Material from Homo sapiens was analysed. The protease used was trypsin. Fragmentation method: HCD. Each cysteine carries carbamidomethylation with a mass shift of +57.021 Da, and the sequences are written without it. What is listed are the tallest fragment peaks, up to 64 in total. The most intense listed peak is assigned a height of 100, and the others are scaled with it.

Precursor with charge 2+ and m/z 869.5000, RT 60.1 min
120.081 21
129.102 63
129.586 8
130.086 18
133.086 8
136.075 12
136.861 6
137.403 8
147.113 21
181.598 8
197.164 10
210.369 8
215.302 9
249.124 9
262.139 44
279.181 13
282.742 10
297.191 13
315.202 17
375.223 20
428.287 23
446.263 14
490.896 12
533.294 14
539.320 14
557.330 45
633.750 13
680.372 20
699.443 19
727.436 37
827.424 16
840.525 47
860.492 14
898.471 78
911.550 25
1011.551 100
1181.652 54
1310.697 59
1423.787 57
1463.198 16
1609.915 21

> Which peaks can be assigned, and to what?
| m/z | ion |
|---|---|
| 147.113 | y1 |
| 262.139 | y2 |
| 375.223 | y3 |
| 446.263 | y4 |
| 533.294 | y5 |
| 680.372 | y6 |
| 827.424 | y7 |
| 898.471 | y8 |
| 1011.551 | y9 |
| 1181.652 | y11 |
| 1310.697 | y12 |
| 1423.787 | y13 |
| 1609.915 | y15 |
| 315.202 | b3 |
| 428.287 | b4 |
| 557.330 | b5 |
| 727.436 | b7 |
| 840.525 | b8 |
| 911.550 | b9 |
| 129.102 | y1-H2O |
| 130.086 | y1-NH3 |
| 297.191 | b3-H2O |
| 539.320 | b5-H2O |
| 699.443 | a7 |
| 860.492 | precursor-H2O(2+) |
| 120.081 | immonium F |

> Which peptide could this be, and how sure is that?
KSVLEGIIAFFSALDK, probable, 90%

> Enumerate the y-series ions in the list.
y1, y2, y3, y4, y5, y6, y7, y8, y9, y11, y12, y13 and y15.

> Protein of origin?
Fanconi anemia group I protein (FANCI, Q9NVI1), residues 227 to 242.

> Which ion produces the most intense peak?
At m/z 1011.551 the ion is y9, which denotes the last 9 residues (IAFFSALDK), charge 1+.